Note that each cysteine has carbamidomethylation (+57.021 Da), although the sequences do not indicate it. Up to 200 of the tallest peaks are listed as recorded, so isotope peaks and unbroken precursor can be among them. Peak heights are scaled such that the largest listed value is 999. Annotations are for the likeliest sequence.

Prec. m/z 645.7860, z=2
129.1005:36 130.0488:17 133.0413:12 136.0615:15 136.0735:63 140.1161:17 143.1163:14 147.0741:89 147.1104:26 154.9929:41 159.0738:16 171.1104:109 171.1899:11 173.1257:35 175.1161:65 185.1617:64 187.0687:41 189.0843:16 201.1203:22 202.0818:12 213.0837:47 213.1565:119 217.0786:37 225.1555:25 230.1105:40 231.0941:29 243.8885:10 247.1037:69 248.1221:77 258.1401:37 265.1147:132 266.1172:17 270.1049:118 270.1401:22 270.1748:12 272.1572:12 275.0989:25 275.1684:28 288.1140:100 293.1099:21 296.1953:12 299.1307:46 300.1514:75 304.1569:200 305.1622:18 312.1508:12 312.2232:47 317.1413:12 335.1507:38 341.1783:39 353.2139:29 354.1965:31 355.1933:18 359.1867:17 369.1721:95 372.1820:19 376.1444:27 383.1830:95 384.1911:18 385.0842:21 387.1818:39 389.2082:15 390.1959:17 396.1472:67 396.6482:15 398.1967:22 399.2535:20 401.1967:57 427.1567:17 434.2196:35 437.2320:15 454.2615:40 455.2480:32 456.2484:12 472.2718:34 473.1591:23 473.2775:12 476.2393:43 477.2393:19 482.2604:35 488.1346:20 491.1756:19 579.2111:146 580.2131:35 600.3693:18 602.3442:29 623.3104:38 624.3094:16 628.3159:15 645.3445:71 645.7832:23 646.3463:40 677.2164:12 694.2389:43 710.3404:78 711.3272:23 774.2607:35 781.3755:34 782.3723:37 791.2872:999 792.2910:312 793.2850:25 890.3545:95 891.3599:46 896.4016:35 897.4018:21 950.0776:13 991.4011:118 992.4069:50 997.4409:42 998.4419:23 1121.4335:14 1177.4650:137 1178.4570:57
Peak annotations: 133.04: imm. C(cam) | 143.12: a2 | 159.07: internal GE-CO | 171.11: b2 | 173.13: internal TV-CO | 175.12: y1 | 187.07: internal GE | 201.12: internal TV | 213.08: internal PD | 231.09: internal ET | 270.10: internal GET-H2O | 272.16: a3 | 288.11: internal GET | 300.15: b3 | 304.16: y2 | 305.16: y2 isotope | 312.15: internal VPD | 383.18: b4-H2O | 387.18: internal GETV | 396.15: y6++ | 396.65: y6++ isotope | 401.20: b4 | 488.13: internal PDCD | 579.21: y4 | 580.21: y4 isotope | 677.22: y5-NH3 | 694.24: y5 | 774.26: y6-NH3 | 791.29: y6 | 792.29: y6 isotope | 890.35: y7 | 891.36: y7 isotope | 991.40: y8 | 992.41: y8 isotope | 1177.47: y10
Candidate: IGETVPDCDER
Reliability: confident, 99%
Close rivals: none in contention
Mods: only the fixed ones
Chemical formula: C51H83N15O22S
Calculated mass: 1289.5558 Da
Matched intensity: 55%
Bond coverage: 9 of 10
Observed mass: 1289.557 Da
Order not fixed by the main ion series: C8-D9

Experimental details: Experimental condition: organism: Nicotiana benthamiana. enzyme=trypsin. Spectra were recorded on Orbitrap Exploris 480 using HCD fragmentation.